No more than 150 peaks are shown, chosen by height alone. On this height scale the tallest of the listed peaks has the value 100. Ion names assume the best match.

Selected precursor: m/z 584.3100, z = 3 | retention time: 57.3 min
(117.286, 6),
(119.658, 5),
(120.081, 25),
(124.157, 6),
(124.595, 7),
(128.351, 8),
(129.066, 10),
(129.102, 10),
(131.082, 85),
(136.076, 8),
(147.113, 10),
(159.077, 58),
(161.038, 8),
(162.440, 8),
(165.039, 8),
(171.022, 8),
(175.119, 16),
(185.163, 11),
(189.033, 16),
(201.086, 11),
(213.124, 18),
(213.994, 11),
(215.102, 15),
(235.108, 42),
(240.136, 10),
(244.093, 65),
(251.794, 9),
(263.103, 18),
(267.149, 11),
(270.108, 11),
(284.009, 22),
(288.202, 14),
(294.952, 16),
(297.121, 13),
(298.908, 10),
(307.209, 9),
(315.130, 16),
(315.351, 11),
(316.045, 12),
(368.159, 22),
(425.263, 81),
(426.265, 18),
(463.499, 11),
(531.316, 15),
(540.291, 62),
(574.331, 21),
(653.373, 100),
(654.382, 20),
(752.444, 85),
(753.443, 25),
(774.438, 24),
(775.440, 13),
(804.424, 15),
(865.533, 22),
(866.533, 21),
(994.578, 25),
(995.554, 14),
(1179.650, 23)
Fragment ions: 175.119: y1 +R | 288.202: y2 +L | 425.263: y3 +H | 540.291: y4 +D | 653.373: y5 +I | 752.444: y6 +V | 865.533: y7 +I | 994.578: y8 +Q(deam) | 1179.650: y11 +GGA | 159.077: b2 +SA | 240.136: b3-H2O | 131.082: a2 | 129.066: int. AG | 201.086: int. AQ(deam) | 215.102: int. VD | 244.093: int. DQ | 315.130: int. DQA | 426.265: y3 isotope | 654.382: y5 isotope | 753.443: y6 isotope | 866.533: y7 isotope
Putative peptide: SAVDQAGGAQ(deam)IVIDHLR
Reliability: firm
Modified residues: deamidation on Q10; Chemical formula: C74H123N23O26; Calculated mass: 1749.9010 Da; Mass error: +4.1 ppm; Matched intensity: 61%; Protein: Rap1 GTPase-GDP dissociation stimulator 1 (RAP1GDS1, P52306); Position in protein: 125-141; Observed mass: 1749.908 Da

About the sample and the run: Sample origin: Homo sapiens. Protein cleavage by trypsin. MS/MS fragmentation: HCD.